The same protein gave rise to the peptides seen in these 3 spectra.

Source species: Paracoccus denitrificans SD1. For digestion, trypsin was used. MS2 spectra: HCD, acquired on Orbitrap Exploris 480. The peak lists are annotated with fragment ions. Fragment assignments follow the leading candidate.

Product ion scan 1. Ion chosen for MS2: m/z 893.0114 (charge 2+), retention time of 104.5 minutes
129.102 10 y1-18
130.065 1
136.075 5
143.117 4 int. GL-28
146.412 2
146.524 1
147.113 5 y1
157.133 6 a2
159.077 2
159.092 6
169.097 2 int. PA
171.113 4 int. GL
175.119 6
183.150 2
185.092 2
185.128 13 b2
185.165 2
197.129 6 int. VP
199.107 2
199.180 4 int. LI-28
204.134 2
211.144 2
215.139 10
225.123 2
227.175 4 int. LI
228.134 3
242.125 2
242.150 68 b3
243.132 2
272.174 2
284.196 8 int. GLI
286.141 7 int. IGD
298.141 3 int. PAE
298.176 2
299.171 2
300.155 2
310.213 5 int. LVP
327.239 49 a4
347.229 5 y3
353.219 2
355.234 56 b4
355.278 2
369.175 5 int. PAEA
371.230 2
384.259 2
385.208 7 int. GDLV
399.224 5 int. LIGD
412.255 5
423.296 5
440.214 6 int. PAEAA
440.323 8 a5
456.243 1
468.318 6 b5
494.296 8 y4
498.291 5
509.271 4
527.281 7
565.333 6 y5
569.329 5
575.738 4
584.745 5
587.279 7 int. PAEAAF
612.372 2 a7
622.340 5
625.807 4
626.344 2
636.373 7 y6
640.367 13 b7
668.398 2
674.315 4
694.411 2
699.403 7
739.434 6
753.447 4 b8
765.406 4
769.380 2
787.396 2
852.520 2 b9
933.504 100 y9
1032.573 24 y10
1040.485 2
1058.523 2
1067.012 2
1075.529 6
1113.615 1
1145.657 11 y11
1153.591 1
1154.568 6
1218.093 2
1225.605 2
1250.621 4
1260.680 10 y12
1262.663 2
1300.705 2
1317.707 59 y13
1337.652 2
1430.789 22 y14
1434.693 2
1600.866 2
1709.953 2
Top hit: IAGLIGDLVPAEAAFSLK (confidence 99%)

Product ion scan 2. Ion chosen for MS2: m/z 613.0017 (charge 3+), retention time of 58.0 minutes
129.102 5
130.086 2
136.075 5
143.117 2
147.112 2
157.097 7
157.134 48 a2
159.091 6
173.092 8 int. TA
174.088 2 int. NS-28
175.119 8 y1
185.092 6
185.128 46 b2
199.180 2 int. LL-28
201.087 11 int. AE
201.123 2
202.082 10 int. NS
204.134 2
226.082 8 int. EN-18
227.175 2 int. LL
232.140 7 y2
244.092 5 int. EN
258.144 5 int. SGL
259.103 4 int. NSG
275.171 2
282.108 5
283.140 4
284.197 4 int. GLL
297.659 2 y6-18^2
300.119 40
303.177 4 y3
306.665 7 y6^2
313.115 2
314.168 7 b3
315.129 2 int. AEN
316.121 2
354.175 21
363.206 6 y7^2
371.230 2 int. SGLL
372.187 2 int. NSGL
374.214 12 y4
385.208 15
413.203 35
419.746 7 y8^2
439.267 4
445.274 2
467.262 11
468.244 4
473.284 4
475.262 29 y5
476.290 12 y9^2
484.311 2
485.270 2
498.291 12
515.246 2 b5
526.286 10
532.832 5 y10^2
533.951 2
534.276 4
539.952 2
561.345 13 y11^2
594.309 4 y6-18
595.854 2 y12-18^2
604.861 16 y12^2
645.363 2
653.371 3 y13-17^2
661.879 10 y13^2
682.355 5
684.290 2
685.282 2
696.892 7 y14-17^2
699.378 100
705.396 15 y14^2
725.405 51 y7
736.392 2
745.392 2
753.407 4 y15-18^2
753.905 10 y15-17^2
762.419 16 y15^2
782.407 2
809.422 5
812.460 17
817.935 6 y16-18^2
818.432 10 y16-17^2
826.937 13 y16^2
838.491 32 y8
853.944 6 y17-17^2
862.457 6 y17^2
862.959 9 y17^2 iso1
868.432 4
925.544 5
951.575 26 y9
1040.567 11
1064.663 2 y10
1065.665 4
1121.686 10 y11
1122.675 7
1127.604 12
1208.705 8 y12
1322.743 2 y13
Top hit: LAENSNSGLLILHTAAGR (confidence 99%)

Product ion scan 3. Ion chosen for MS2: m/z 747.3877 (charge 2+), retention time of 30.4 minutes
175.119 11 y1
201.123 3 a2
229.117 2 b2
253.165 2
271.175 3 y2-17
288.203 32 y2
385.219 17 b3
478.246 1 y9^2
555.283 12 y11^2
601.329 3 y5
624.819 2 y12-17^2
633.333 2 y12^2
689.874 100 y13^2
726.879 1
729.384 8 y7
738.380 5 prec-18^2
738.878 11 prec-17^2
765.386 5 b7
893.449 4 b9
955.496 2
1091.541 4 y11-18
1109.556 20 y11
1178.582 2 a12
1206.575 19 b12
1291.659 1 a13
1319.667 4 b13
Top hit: DLRPGPEGAPSEIR (confidence 99%)

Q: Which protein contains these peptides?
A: NADH-quinone oxidoreductase chain 3 (nqo3, P29915).

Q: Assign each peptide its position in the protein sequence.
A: DLRPGPEGAPSEIR (72-85), IAGLIGDLVPAEAAFSLK (316-333), LAENSNSGLLILHTAAGR (467-484).

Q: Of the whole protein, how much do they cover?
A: They cover 7% of the protein, 50 of its 673 residues.